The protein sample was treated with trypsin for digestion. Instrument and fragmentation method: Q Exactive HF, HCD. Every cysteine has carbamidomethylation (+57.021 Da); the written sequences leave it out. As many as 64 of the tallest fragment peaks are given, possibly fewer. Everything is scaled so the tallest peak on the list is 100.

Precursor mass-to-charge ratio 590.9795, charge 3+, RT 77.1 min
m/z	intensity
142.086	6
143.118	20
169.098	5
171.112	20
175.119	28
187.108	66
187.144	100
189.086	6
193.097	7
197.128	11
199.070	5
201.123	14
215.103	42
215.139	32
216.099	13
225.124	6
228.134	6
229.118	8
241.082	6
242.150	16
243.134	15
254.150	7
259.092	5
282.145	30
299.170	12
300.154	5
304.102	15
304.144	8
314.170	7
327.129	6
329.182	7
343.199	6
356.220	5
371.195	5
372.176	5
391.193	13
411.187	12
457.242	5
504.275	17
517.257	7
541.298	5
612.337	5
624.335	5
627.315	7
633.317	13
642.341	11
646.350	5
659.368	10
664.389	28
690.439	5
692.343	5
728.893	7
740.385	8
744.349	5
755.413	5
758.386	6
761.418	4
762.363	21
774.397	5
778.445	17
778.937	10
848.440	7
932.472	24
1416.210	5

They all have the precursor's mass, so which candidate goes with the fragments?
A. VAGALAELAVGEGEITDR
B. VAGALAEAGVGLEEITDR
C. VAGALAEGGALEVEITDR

The answer is B.

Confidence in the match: very strong
Matched peaks: a2 143.118 | b2 171.112 | y1 175.119 | b3 228.134 | internal GAL 242.150 | internal GLE-H2O 282.145 | b4 299.170 | internal GLE 300.154 | internal LAE 314.170 | internal LEE 372.176 | y3 391.193 | y4 504.275 | b7 612.337 | y5 633.317 | b9 740.385 | y6-H2O 744.349 | y6 762.363 | y8 932.472